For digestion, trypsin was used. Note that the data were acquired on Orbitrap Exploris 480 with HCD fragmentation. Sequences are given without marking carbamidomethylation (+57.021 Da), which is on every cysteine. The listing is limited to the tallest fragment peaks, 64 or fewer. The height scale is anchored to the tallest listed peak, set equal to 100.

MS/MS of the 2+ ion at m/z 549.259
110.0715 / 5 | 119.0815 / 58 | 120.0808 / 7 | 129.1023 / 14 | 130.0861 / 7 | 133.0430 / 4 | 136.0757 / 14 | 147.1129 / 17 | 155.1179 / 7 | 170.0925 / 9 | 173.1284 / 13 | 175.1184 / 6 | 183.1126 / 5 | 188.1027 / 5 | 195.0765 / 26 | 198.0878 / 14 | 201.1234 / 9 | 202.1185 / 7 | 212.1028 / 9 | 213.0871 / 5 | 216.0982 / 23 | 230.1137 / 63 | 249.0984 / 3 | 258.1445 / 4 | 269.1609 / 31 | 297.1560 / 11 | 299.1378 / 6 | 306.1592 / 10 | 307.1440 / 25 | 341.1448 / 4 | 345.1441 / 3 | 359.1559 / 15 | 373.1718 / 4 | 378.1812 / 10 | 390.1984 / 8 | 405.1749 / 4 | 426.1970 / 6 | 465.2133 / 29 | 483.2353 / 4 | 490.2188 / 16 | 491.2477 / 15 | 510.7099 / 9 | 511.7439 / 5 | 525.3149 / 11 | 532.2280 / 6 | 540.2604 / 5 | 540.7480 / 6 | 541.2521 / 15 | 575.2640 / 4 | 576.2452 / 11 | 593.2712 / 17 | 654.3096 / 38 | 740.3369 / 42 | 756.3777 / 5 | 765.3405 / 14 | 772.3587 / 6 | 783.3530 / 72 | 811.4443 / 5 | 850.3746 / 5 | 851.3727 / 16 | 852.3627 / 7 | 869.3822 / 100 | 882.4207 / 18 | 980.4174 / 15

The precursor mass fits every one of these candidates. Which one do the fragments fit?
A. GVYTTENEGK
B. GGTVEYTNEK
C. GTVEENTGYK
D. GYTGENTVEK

B - GGTVEYTNEK.

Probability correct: 0.99
Ions assigned: 129.1023: y1-H2O+, 130.0861: y1-NH3+, 136.0757: immonium Y, 147.1129: y1+, 188.1027: a3+, 198.0878: b3-H2O+, 216.0982: b3+, 258.1445: y2-H2O+, 297.1560: b4-H2O+, 373.1718: y3-NH3+, 390.1984: y3+, 426.1970: b5-H2O+, 483.2353: y8-H2O++, 491.2477: y4+, 511.7439: y9-H2O++, 540.7480: prec-NH3++, 654.3096: y5+, 765.3405: y6-H2O+, 783.3530: y6+, 882.4207: y7+